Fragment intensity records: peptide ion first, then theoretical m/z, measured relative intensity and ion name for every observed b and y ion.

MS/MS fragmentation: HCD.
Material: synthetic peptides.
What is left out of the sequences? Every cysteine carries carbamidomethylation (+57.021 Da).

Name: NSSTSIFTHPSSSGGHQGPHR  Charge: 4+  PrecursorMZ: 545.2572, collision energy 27
175.1190: 12 y1+
202.0822: 26 b2+
289.1143: 5 b3+
366.1884: 4 y6++
401.8586: 17 y12+++
447.5450: 14 y13+++
466.2521: 14 y4+
481.2275: 16 y14+++
510.2419: 9 y10++
530.2503: 70 y15+++
536.7565: 61 b10++
567.9450: 46 y16+++
594.3107: 7 y5+
596.9557: 95 y17+++
602.2843: 69 y12++
630.6382: 100 y18+++
659.6489: 73 y19+++
670.8138: 14 y13++
688.6596: 16 y20+++
721.3376: 19 y14++
737.3464: 23 b7+
794.8718: 32 y15++
851.4139: 7 y16++
894.9299: 10 y17++

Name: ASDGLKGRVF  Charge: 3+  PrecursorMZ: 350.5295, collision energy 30
159.0764: 6 b2+
166.0863: 15 y1+
265.1547: 5 y2+
303.6897: 18 y5++
360.2318: 9 y6++
388.7425: 67 y7++
421.2558: 2 y3+
446.2560: 30 y8++
478.2773: 97 y4+
489.7720: 78 y9++
606.3722: 100 y5+
719.4563: 8 y6+
776.4777: 21 y7+
891.5047: 2 y8+

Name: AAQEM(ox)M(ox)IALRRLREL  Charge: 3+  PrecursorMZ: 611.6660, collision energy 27
132.1019: 19 y1+
143.0815: 100 b2+
271.1401: 42 b3+
400.1827: 24 b4+
513.8302: 16 y8++
530.3297: 16 y4+
570.3722: 11 y9++
643.8899: 12 y10++
652.3341: 10 b11++
717.4076: 46 y11++
781.9289: 90 y12++
845.9582: 71 y13++